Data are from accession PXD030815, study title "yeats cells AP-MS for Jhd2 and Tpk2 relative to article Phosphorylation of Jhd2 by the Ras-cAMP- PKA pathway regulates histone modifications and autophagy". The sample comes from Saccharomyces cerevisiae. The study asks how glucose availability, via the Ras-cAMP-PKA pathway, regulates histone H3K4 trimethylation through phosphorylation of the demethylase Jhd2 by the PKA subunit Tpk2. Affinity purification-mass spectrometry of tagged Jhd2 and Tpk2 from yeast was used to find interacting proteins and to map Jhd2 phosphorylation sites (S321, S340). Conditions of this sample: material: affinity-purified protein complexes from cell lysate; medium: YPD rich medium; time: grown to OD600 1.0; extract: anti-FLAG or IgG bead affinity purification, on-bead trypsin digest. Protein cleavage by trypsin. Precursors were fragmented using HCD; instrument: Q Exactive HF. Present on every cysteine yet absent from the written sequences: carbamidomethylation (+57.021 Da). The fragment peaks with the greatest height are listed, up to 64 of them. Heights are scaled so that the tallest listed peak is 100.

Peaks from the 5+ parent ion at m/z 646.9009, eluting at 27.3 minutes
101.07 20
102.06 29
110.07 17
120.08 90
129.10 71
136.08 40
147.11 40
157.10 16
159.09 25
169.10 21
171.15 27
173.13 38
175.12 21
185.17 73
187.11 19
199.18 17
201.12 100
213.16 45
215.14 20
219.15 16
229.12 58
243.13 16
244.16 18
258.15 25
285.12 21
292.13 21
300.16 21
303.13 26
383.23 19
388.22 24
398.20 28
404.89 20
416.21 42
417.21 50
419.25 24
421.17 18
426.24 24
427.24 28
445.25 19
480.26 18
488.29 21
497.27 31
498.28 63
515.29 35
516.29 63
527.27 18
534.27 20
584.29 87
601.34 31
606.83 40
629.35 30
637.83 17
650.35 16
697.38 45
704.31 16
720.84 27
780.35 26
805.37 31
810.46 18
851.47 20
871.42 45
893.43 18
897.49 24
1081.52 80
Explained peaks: 175.12 [y1], 527.27 [y4], 584.29 [y5], 697.38 [y6], 810.46 [y7], 897.49 [y8], 606.83 [y11(2+)], 404.89 [y11(3+)], 650.35 [y12(2+)], 229.12 [b2], 201.12 [a2], 101.07 [imm. Q], 102.06 [imm. E], 110.07 [imm. H], 120.08 [imm. F]
Peptide: VEENEKQEDDDDKEDISPAFSLLGHTNR
Confidence: fairly confident
Competing matches: none close
PTMs: none | Molecular formula: C134H208N38O55 | Mass error: +1.0 ppm | Matched intensity: 29% | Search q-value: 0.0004 | Source protein: Protein MAK11 (MAK11, P20484) | Measured neutral mass: 3229.468 Da